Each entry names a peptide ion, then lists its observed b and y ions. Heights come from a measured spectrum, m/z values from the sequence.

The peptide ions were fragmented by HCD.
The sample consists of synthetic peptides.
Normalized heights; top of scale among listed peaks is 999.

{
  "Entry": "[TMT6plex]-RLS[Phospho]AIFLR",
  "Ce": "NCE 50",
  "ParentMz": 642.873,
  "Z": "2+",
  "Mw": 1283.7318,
  "Mz": [175.119, 288.203, 386.271, 435.271, 450.241, 499.355, 548.355, 619.393],
  "int": [999, 100, 250, 90, 220, 30, 40, 60],
  "ion": ["y1", "y2", "b1", "y3", "y7 2+", "b2", "y4", "y5"]
}

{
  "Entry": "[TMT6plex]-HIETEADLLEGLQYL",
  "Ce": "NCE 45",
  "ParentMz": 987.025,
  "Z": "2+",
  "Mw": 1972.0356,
  "Mz": [132.102, 295.165, 367.229, 480.313, 513.259, 609.356, 710.403, 839.446, 910.483, 1025.510, 1138.594],
  "int": [100, 70, 989, 539, 649, 599, 230, 270, 120, 999, 110],
  "ion": ["y1", "y2", "b1", "b2", "b7 2+", "b3", "b4", "b5", "b6", "b7", "b8"]
}

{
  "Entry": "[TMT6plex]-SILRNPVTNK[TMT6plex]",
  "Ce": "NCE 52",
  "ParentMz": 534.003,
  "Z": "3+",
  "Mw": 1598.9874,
  "Mz": [317.202, 350.239, 376.276, 407.261, 430.286, 455.787, 490.319, 505.321, 543.370, 591.366, 690.435, 699.471, 787.488, 813.514, 901.530],
  "int": [759, 190, 340, 60, 999, 40, 240, 10, 480, 390, 70, 40, 70, 20, 20],
  "ion": ["b1", "b4 2+", "y1", "b5 2+", "b2", "b6 2+", "y2", "b7 2+", "b3", "y3", "y4", "b4", "y5", "b5", "y6"]
}